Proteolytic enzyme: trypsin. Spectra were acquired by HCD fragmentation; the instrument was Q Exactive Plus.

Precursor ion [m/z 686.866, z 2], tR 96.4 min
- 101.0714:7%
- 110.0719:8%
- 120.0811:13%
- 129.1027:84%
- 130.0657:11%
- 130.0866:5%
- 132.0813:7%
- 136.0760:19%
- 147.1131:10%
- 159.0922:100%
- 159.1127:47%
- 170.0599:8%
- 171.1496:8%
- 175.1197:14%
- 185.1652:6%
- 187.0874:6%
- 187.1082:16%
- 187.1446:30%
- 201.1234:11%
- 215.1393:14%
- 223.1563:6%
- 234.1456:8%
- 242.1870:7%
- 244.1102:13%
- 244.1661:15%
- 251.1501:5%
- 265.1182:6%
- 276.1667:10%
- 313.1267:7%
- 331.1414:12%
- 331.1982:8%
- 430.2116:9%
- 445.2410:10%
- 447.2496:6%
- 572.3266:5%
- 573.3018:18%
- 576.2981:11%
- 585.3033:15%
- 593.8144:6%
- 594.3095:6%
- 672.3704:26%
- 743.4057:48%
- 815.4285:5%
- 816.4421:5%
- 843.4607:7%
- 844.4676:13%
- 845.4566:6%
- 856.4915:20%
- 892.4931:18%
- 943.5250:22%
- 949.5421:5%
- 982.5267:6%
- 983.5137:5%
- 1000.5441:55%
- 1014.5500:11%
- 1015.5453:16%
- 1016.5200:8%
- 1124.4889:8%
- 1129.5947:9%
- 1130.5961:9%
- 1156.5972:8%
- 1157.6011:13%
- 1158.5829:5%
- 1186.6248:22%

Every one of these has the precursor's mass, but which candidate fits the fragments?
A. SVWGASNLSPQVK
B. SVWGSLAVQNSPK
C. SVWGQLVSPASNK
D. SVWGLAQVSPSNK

Answer: B (SVWGSLAVQNSPK).

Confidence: very strong
Ion assignments:
Imm-Q 101.07
y1-H2O 129.10
y1-NH3 130.09
y1 147.11
Imm-W 159.09
a2 159.11
b2 187.11
int. SL 201.12
int. WG 244.11
y2 244.17
int. WGS 331.14
y3 331.20
b4 430.21
y4 445.24
y5 573.30
y11-NH3²⁺ 585.30
y11²⁺ 593.81
y6 672.37
y7 743.41
y8 856.49
y9 943.53
y10-H2O 982.53
y10-NH3 983.51
y10 1000.54
y11 1186.62